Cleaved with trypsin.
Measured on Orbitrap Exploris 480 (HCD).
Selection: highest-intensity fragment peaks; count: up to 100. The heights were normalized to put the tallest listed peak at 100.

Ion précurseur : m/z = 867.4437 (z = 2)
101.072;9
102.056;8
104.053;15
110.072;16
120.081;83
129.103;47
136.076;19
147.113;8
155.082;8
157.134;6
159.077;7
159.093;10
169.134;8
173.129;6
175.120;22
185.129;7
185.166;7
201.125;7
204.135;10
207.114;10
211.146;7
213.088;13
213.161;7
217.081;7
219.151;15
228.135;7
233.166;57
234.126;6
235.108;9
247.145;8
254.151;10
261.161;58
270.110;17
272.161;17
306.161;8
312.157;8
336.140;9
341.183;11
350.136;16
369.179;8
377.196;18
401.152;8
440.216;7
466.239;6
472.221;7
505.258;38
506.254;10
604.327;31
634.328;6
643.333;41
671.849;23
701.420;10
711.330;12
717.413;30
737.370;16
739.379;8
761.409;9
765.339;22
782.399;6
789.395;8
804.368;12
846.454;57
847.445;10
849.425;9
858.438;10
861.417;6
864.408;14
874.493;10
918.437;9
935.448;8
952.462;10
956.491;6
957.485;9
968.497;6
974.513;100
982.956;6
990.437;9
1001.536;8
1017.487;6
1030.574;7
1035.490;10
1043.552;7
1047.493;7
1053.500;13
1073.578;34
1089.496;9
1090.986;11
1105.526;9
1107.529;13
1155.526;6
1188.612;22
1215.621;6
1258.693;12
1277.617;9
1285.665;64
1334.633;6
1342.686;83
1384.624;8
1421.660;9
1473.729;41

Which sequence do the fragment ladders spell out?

Precursor m/z 867.4437 at 2+ works out to 1732.873 Da neutral mass.

Series: y; read from: C-terminus; start: water plus a proton (19.018):
y1 175.120: +156.102 = R
y2 306.161: +131.041 = M
y3 377.196: +71.035 = A
y4 505.258: +128.062 = Q
y5 604.327: +99.069 = V
y6 717.413: +113.086 = L/I
y7 846.454: +129.041 = E
y8 974.513: +128.059 = Q
y9 1073.578: +99.065 = V
y10 1188.612: +115.034 = D
y11 1285.665: +97.053 = P
y12 1342.686: +57.021 = G
y13 1473.729: +131.043 = M
Spacing between the final y ion and MH+: 260.15 = a mass that would fit F + L/I

Beginning at a proton (1.007), read the b ions from the N-terminus:
b2 261.161: +260.154 = a mass that would fit F + L/I
b? 1017.487: +756.326 = a gap (residues unknown)

Partial sequence: {260.154}MGPDVQELVQAMR. Any L could be I.

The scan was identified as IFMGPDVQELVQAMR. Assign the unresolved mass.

260.154 Da is IF, whose residues add up to 260.152.
The peptide's calculated mass is 1732.864 Da.

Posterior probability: 0.99
Matched peaks:
  101.072 imm. Q
  102.056 imm. E
  104.053 imm. M
  120.081 imm. F
  155.082 internal-GP
  175.120 y1
  185.166 internal-LV-CO
  213.088 internal-PD
  213.161 internal-LV
  228.135 internal-VQ
  233.166 a2
  261.161 b2
  270.110 internal-GPD
  306.161 y2
  312.157 internal-PDV
  336.140 internal-FMG
  369.179 internal-GPDV
  377.196 y3
  401.152 internal-MGPD
  440.216 internal-PDVQ
  505.258 y4
  604.327 y5
  634.328 y11-H2O²⁺
  643.333 y11²⁺
  671.849 y12²⁺
  717.413 y6
  737.370 y13²⁺
  846.454 y7
  858.438 prec-H2O²⁺
  957.485 y8-NH3
  974.513 y8
  1017.487 b9
  1073.578 y9
  1188.612 y10
  1285.665 y11
  1342.686 y12
  1473.729 y13
Likely co-fragmented peptide: TPGHPEYGITPGVETTTGPLGQGIATAVGMAMAER/4 at m/z 867.69, with y7 765.339, y8 864.408, y9 935.448, b9 952.462, b10 1053.500, y11 1107.529